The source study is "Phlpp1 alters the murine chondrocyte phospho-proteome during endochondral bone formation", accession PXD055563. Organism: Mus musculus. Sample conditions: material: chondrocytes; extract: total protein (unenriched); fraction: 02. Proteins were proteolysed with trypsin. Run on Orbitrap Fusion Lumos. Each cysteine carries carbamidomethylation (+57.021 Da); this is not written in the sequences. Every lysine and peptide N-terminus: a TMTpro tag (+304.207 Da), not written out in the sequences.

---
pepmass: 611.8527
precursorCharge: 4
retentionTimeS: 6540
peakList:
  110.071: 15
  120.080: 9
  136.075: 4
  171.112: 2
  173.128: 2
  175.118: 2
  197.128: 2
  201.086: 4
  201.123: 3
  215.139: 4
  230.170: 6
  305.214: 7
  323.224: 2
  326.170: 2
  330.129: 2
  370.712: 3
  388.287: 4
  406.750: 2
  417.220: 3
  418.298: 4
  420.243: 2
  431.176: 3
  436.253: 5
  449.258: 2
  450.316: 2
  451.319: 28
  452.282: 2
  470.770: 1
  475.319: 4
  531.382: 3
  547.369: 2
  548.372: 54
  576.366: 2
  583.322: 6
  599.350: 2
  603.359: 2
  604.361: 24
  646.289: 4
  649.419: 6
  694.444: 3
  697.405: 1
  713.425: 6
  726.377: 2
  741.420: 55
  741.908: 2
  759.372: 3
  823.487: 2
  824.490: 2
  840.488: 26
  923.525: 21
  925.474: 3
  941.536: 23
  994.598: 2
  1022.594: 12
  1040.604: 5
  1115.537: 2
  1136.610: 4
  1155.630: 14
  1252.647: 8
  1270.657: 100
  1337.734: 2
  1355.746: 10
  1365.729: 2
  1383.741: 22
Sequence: GLEHVTVDDLVAEITPK
Confidence in the match: very strong, 99%
Mass error: -0.1 ppm; Cleavages seen: 13 of 16; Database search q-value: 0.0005; Organism: Mus musculus; Order not shown by the fragments: G1-L2, A12-I14
Marked peaks:
110.07 → imm. H
171.11 → internal VA
173.13 → internal VT-CO
197.13 → internal IT-H2O
201.09 → internal AE
201.12 → internal VT
215.14 → internal IT
305.21 → tag ion
330.13 → internal VDD
431.18 → internal TVDD
451.32 → y1
475.32 → b2
548.37 → y2
576.37 → a3
604.36 → b3
649.42 → y3
713.43 → a4
741.42 → b4
741.91 → b11 2+
840.49 → b5
923.53 → b6-H2O
941.54 → b6
1022.59 → b7-H2O
1040.60 → b7
1155.63 → b8
1252.65 → b9-H2O
1270.66 → b9
1355.75 → a10
1365.73 → b10-H2O
1383.74 → b10
Another precursor seems to contribute: MFLNDFLNDQNR (3+), giving y1 175.12, y3 417.22, b2 583.32, y5 646.29, y6 759.37, b5 925.47